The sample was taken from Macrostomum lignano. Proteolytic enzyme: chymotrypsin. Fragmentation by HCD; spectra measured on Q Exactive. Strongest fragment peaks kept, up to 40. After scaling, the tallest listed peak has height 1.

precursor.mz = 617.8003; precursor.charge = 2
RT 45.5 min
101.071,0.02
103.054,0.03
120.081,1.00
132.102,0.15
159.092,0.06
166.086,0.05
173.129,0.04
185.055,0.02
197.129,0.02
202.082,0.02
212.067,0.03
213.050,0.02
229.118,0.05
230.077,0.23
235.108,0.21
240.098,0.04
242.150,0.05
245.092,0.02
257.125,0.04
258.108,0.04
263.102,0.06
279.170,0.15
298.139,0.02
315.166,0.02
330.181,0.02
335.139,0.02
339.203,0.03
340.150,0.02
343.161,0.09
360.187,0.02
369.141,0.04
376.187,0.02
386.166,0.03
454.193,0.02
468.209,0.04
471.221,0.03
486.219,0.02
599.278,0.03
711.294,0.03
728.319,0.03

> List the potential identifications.
DNLQQEIDFL [secure]

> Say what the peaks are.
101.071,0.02 immonium Q
103.054,0.03 none
120.081,1.00 immonium F
132.102,0.15 y1
159.092,0.06 none
166.086,0.05 none
173.129,0.04 none
185.055,0.02 none
197.129,0.02 none
202.082,0.02 a2
212.067,0.03 b2-H2O
213.050,0.02 b2-NH3
229.118,0.05 int(ID)
230.077,0.23 b2
235.108,0.21 int(DF-CO)
240.098,0.04 int(QE-H2O)
242.150,0.05 int(LQ)
245.092,0.02 none
257.125,0.04 int(QQ)
258.108,0.04 int(QE)
263.102,0.06 int(DF)
279.170,0.15 y2
298.139,0.02 none
315.166,0.02 a3
330.181,0.02 none
335.139,0.02 none
339.203,0.03 none
340.150,0.02 none
343.161,0.09 b3
360.187,0.02 none
369.141,0.04 none
376.187,0.02 y3-H2O
386.166,0.03 int(QQE)
454.193,0.02 b4-NH3
468.209,0.04 none
471.221,0.03 b4
486.219,0.02 int(QEID)
599.278,0.03 b5
711.294,0.03 b6-NH3
728.319,0.03 b6

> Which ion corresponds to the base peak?
The peak at m/z 120.081 comes from immonium F, that is, the immonium ion of phenylalanine.